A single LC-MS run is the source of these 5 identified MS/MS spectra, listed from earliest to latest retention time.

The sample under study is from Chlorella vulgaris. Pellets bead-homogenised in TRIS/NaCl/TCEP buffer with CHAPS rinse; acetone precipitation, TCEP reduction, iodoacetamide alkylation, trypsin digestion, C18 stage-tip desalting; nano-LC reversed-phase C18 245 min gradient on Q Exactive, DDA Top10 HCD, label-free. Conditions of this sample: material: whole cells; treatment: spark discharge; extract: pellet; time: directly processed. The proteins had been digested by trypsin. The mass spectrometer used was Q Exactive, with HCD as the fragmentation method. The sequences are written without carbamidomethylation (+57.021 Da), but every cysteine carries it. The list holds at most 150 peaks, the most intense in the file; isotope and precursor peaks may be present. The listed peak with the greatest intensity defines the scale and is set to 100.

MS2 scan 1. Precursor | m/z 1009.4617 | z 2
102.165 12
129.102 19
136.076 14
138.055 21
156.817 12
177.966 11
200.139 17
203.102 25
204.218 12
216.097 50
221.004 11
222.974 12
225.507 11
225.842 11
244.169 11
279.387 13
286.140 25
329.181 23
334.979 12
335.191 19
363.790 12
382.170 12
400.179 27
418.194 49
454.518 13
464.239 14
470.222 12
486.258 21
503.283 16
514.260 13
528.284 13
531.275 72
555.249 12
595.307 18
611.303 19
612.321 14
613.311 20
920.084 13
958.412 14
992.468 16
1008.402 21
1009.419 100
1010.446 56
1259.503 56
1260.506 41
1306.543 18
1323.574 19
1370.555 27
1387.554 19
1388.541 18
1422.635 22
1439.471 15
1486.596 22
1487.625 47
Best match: TTTNIVQGDEAM(ox)EFETSK picked at isotope +1
How sure: 0.99
Fragment matches: b5 531.275, y11 1259.503, internal TN 216.097, b4 418.194, y11 isotope 1260.506, y12-NH3 1370.555, b4-H2O 400.179, b2 203.102, b3-H2O 286.140, internal TNI 329.181, y13-CH4SO 1422.635, b6-NH3 613.311, y1-H2O 129.102, y3 335.191, y5 611.303, y12 1387.554, a5 503.283, y4 464.239, y8 958.412, b6-H2O 612.321, b5-NH3 514.260

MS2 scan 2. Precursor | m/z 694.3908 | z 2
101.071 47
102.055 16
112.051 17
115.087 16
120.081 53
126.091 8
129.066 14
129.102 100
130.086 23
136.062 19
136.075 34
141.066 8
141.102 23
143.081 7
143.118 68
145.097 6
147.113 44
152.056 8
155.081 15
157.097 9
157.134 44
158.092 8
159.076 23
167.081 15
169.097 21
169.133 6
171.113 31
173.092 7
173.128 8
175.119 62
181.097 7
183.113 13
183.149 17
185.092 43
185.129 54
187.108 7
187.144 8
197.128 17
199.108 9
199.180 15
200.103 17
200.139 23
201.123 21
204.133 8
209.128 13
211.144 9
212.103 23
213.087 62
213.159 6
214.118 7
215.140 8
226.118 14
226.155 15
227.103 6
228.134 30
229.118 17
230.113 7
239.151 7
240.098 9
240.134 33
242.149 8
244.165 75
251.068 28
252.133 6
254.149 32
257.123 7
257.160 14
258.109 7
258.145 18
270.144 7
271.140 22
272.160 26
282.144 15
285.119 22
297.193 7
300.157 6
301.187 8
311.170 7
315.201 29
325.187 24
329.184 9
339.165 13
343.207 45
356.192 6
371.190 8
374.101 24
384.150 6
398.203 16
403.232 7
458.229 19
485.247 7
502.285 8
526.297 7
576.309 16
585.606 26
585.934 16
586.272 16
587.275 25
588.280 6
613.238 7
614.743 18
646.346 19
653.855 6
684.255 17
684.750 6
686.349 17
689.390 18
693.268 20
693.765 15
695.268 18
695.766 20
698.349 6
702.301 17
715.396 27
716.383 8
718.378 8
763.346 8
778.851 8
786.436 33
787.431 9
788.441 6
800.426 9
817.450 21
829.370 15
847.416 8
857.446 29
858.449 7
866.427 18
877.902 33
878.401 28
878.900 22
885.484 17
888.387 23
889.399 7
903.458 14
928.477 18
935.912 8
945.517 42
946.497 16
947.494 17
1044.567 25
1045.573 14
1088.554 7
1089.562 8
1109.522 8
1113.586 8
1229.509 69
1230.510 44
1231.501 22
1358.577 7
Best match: LASAVQQLNFAPK picked at isotope +1
How sure: 0.99
Fragment matches: y1-H2O 129.102, y2 244.165, b2 185.129, immonium F 120.081, immonium Q 101.071, y1 147.113, a2 157.134, y8 945.517, internal SAV-H2O 240.134, b3-H2O 254.149, y3 315.201, b3 272.160, y9 1044.567, b4-H2O 325.187, internal ASA-H2O 212.103, y1-NH3 130.086, y7 817.450, internal SAV 258.145, y8-NH3 928.477, y6 689.390, y5 576.309, y2-H2O 226.155, y9 isotope 1045.573, y7-NH3 800.426, y3-H2O 297.193, internal ASA 230.113, internal VQQ 356.192

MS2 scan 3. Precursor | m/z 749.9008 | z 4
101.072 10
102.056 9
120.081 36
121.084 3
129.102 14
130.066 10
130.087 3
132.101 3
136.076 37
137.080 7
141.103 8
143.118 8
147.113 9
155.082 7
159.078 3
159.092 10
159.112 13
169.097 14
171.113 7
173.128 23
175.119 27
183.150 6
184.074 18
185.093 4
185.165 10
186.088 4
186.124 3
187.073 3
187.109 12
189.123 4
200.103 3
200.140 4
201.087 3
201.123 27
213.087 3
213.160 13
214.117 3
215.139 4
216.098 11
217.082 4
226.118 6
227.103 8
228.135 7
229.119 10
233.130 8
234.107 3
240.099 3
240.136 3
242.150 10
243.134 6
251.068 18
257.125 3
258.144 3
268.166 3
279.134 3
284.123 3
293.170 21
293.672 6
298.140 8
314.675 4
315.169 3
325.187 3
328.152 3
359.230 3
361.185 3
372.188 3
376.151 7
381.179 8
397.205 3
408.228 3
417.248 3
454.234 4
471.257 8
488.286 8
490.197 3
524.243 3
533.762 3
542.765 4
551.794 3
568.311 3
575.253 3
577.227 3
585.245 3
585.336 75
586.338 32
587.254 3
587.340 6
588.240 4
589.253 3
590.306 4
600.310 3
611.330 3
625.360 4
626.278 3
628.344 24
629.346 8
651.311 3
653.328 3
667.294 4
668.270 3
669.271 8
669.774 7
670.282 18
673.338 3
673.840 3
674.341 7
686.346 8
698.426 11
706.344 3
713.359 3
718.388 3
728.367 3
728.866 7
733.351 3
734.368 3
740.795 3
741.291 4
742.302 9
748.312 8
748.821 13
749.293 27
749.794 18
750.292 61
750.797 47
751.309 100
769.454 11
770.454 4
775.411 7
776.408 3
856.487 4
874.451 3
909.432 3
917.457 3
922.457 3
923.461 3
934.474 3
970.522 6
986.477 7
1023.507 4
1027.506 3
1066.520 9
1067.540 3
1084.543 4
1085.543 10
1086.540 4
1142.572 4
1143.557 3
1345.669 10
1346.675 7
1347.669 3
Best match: SVANVNTPEATLLVIQPYDNSAIPAIER picked at isotope +1
How sure: 0.98
Fragment matches: y5 585.336, immonium Y 136.076, y5 isotope 586.338, y1 175.119, y5^2+ 293.170, b2-H2O 169.097, a2 159.112, b2 187.109, y6 698.426, y7 769.454, immonium Q 101.072, y12 1345.669, y10 1085.543, immonium E 102.056, b11-H2O 1066.520, internal PEA 298.140, y4 488.286, b7 686.346, b5 471.257, y12 isotope 1346.675, internal PYD 376.151, immonium Y isotope 137.080, y13-NH3^2+ 728.866, y5 2nd isotope 587.340, y9 970.522, y5^2+ isotope 293.672, y8 856.487, y10 isotope 1086.540, y7 isotope 770.454, b5-NH3 454.234, b3 258.144, y12^2+ isotope 673.840, y10-H2O 1067.540, y13-H2O^2+ 728.367, y12^2+ 673.338, internal PYDNS 577.227, y12 2nd isotope 1347.669, b4 372.188, y5-NH3 568.311, b3-H2O 240.136, internal TPE 328.152, y3 417.248

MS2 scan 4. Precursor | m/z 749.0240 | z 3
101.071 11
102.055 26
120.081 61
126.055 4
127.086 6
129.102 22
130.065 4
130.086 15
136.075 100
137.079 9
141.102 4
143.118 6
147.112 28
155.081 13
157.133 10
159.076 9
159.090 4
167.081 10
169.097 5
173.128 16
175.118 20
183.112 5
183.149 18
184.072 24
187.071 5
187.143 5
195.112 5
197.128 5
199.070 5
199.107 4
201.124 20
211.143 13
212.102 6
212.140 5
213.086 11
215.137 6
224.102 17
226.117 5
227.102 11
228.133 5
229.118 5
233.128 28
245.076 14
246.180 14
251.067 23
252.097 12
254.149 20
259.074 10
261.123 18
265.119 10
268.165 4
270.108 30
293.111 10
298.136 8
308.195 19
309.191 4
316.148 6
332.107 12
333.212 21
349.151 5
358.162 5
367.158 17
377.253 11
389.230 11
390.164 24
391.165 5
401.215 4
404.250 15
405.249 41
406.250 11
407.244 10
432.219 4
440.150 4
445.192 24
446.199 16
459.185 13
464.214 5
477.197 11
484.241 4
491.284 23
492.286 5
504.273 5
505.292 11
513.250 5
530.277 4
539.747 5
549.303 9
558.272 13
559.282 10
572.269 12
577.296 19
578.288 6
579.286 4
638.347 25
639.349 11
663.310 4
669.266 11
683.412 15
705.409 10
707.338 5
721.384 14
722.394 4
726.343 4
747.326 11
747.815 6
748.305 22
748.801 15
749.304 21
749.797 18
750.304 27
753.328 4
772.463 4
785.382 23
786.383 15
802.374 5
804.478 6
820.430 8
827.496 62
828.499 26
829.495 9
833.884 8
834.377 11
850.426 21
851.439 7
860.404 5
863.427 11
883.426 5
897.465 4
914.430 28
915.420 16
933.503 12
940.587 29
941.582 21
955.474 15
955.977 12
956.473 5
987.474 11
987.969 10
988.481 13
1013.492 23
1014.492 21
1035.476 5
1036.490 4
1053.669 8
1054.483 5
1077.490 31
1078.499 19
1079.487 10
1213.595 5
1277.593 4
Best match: DGPPPIPYESLYEM(ox)FSASVK picked at isotope +2
How sure: 0.99
Fragment matches: immonium Y 136.075, immonium F 120.081, internal PPPI 405.249, y9 1077.490, b3 270.108, y8 914.430, y1 147.112, immonium E 102.055, y6 638.347, internal PYE 390.164, y9-CH4SO 1013.492, y5 491.284, y7 785.382, y1-H2O 129.102, y8-CH4SO 850.426, y9-CH4SO isotope 1014.492, y3 333.212, internal PPI 308.195, b6 577.296, y9 isotope 1078.499, b4 367.158, y4 404.250, y1-NH3 130.086, y7 isotope 786.383, y17-CH4SO^2+ 955.474, y7-CH4SO 721.384, y2 246.180, y17-CH4SO^2+ isotope 955.977, b3-H2O 252.097, y6 isotope 639.349, internal PYES 477.197, y17^2+ 987.474, internal PPPI isotope 406.250, y17^2+ isotope 987.969, a6 549.303, immonium Y isotope 137.079, y14^2+ 833.884, y17-CH4SO^2+ 2nd isotope 956.473, b4-H2O 349.151, y5 isotope 492.286, internal PYE isotope 391.165, b10-H2O 1035.476, b5 464.214, y11 1277.593, internal YEM(ox) 440.150

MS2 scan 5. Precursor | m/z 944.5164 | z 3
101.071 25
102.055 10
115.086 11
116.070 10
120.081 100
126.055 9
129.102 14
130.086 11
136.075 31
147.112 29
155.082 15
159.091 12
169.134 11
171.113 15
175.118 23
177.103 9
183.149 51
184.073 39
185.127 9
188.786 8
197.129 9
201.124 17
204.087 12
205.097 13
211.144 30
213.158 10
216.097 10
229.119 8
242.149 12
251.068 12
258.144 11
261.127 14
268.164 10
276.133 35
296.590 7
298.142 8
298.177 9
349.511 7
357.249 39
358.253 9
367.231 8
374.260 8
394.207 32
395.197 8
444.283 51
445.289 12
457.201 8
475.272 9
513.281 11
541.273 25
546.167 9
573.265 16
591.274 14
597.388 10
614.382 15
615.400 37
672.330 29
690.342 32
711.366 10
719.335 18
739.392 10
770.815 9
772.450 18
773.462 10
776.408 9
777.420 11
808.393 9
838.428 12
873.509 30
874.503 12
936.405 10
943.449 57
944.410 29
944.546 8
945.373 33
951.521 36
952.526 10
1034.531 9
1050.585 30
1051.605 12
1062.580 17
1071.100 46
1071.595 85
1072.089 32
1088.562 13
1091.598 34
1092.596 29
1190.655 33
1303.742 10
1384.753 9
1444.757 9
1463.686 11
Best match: GFAVDTVPPAQFPTVLVFATGTGISPIK picked at isotope +1
How sure: 0.85
Alternative assignments: something unlisted, 0.15
Fragment matches: immonium F 120.081, y21^2+ isotope 1071.595, y4 444.283, y21^2+ 1071.100, y3 357.249, b3 276.133, y11 1091.598, y12 1190.655, b7 690.342, y21^2+ 2nd isotope 1072.089, internal PPAQ 394.207, y9 873.509, y11 isotope 1092.596, b7-H2O 672.330, y1 147.112, immonium Q 101.071, internal PPAQF 541.273, y8 772.450, y21-NH3^2+ 1062.580, b6-H2O 573.265, y6 614.382, y1-H2O 129.102, b6 591.274, b2 205.097, y4 isotope 445.289, y1-NH3 130.086, internal GIS 258.144, internal GTG 216.097, y13 1303.742, y3 isotope 358.253, internal TVP 298.177, a2 177.103